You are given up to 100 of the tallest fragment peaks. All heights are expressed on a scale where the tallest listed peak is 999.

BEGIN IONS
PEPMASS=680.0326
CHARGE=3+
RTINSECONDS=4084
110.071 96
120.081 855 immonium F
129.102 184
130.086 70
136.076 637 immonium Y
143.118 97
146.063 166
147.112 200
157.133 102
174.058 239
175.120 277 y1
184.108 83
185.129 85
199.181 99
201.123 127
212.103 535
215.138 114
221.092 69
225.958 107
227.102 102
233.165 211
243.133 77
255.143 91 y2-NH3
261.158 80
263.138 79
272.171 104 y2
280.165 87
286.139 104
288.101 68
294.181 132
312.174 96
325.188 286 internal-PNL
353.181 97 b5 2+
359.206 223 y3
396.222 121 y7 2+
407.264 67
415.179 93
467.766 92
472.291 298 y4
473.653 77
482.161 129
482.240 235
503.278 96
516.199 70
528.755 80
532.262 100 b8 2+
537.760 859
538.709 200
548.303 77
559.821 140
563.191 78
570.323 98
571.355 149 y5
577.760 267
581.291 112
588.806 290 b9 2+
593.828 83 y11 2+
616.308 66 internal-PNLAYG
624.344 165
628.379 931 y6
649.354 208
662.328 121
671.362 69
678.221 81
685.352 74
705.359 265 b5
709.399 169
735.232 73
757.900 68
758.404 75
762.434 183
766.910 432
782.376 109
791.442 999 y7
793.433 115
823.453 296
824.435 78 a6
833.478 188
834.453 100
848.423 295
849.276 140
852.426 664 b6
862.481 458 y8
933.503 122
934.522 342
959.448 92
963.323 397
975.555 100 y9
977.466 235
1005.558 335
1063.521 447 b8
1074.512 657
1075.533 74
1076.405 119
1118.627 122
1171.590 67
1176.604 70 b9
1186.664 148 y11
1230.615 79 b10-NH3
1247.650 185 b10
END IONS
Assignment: KYD(+57.02)QLFPNLAYGVLSPR
Confidence: 30%
Alternatives: n/a
Measured neutral mass: 2037.076 Da

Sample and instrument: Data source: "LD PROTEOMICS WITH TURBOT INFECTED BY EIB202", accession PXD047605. Derived from Scophthalmus maximus. The sample: material: liver lipid droplets; time: 48 hours post-injection; treatment: PBS injection (control). Digestion: trypsin. MS2 spectra: HCD, acquired on Q Exactive HF.